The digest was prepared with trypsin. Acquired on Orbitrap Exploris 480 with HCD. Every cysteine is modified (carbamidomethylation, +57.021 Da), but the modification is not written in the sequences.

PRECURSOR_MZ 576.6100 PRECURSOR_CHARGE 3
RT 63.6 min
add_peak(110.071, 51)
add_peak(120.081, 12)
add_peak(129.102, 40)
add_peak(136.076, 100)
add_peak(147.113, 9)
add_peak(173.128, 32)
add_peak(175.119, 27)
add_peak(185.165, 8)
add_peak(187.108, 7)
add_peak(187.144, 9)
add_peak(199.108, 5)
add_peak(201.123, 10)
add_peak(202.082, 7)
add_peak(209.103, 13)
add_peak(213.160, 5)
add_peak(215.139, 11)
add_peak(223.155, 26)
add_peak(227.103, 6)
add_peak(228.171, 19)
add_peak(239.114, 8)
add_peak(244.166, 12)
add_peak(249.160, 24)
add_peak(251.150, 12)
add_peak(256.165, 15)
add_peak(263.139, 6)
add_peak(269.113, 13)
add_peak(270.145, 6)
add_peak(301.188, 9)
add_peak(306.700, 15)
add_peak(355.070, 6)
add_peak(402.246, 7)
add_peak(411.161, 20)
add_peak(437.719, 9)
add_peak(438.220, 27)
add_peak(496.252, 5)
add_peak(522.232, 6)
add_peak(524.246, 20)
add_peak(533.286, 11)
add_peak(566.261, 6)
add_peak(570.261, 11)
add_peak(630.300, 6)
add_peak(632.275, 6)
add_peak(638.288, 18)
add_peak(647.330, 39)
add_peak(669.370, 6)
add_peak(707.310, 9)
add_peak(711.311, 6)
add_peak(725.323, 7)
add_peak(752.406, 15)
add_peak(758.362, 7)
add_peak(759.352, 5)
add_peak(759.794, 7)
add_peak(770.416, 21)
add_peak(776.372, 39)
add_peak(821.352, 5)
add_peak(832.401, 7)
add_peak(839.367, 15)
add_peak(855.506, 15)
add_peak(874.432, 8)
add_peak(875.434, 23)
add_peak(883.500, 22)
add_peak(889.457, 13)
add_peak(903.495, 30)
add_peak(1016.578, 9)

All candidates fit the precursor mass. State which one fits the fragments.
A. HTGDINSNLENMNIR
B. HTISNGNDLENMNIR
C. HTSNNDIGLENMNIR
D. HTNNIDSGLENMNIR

Answer: A
The counts of b and y ions that match are 12 for A, 8 for B, 8 for C and 8 for D.

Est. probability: 0.99
Peaks accounted for: 110.07 (immonium H), 175.12 (y1), 239.11 (b2), 402.25 (y3), 411.16 (b4), 496.25 (a5), 524.25 (b5), 533.29 (y4), 630.30 (y5-NH3), 638.29 (b6), 647.33 (y5), 707.31 (b7-H2O), 725.32 (b7), 758.36 (y6-H2O), 759.35 (y6-NH3), 776.37 (y6), 821.35 (b8-H2O), 839.37 (b8), 889.46 (y7)